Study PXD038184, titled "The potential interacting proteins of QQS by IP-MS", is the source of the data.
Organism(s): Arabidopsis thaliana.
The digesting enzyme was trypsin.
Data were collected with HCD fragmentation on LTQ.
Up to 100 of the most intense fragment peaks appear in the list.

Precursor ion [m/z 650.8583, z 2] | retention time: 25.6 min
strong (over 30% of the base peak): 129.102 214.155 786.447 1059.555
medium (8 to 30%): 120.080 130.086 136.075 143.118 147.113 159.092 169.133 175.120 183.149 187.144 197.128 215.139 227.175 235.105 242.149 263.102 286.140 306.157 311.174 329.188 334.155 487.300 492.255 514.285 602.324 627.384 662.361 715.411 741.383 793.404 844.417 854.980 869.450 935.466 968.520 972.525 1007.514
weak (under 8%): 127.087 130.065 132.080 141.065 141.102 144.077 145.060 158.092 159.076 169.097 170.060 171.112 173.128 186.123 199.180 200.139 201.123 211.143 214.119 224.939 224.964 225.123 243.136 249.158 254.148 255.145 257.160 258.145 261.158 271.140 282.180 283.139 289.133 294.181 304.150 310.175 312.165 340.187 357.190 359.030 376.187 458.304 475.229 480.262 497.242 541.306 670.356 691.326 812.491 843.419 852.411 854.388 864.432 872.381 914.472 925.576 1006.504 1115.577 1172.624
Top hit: [Carbamidomethyl]-ALSWAIDNVVR
Reliability: fair, 80%
Alternative assignments: other [speculative, 20%]
Fragment matches: y1-NH3 158.092, imm. W 159.092, y1 175.120, a2 214.155, b2 242.149, y2-NH3 257.160, b3-H2O 311.174, b3 329.188, y4 487.300, y5 602.324, y6 715.411, y7 786.447, y8 972.525, y9 1059.555, y10 1172.624